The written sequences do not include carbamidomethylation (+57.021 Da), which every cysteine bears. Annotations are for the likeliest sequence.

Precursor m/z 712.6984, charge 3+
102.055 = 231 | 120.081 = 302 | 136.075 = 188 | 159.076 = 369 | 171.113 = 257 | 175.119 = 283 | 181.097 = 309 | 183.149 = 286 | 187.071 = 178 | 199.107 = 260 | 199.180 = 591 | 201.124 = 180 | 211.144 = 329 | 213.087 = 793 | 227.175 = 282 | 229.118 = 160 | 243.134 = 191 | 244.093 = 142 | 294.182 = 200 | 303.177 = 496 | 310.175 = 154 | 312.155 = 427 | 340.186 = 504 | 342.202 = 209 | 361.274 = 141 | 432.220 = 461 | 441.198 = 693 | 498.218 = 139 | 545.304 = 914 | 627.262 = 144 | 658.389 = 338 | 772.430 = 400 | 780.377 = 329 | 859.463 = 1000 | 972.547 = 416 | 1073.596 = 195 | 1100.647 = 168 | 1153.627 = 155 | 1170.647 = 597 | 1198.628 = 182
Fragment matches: 175.119: y1, 303.177: y2, 432.220: y3, 545.304: y4, 658.389: y5, 772.430: y6, 859.463: y7, 972.547: y8, 1073.596: y9, 1170.647: y10, 187.071: b2, 498.218: b5, 627.262: b6, 1153.627: y10-NH3, 159.076: a2, 171.113: internal PT-CO, 181.097: internal PT-H2O, 183.149: internal PL-CO, 199.107: internal PT, 199.180: internal II-CO, 201.124: internal LS, 211.144: internal PL, 213.087: internal PD, 227.175: internal II, 229.118: internal VE, 243.134: internal LE, 312.155: internal PDV, 340.186: internal EPL, 441.198: internal PDVE, 102.055: imm. E
Match: DAPDVEPLEPTLSNIIEQR - high
Modifications: none
Precursor mass error: -0.6 ppm
Matched intensity: 85%
Taxon: Homo sapiens
Neutral mass: 2135.073 Da

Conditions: The sample was taken from Homo sapiens. Experimental condition: material: T lymphocyte nuclei; extract: TiO2 phosphopeptide enrichment; silac mix: resting vs IL-2 stimulated 5 min. For these spectra the fragmentation method was HCD.